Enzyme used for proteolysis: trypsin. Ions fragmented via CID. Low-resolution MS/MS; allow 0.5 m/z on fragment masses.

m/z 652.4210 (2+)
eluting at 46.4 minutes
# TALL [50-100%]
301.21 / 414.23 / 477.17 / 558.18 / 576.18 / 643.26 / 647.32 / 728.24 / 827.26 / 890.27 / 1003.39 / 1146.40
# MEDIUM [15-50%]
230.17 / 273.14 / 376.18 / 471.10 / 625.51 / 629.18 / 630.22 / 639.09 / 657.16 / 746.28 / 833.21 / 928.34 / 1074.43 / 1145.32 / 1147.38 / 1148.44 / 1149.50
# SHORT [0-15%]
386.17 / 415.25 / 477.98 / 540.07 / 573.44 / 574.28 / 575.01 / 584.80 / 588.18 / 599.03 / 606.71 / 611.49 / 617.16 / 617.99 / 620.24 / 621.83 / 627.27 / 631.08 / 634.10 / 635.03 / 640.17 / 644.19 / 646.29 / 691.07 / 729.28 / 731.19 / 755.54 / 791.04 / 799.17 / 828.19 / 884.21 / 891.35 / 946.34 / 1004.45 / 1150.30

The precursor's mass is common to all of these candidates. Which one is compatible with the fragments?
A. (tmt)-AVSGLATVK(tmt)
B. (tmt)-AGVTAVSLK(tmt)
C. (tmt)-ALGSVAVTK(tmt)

Answer: C
Ion types: b and y; matched: 8 for A, 10 for B and 16 for C.

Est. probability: 99%
Peak labels:
mz,ion
273.14,a1
376.18,y1
386.17,a2
414.23,b2
415.25,b2 isotope
471.10,b3
477.17,y2
477.98,y2 isotope
540.07,b4-H2O
558.18,b4
576.18,y3
629.18,y4-H2O or a5
630.22,y4-NH3
631.08,y4-NH3 isotope
643.26,precursor-H2O^2
647.32,y4
657.16,b5
728.24,b6
746.28,y5
827.26,b7
828.19,b7 isotope
833.21,y6
890.27,y7
891.35,y7 isotope
928.34,b8
1003.39,y8
1004.45,y8 isotope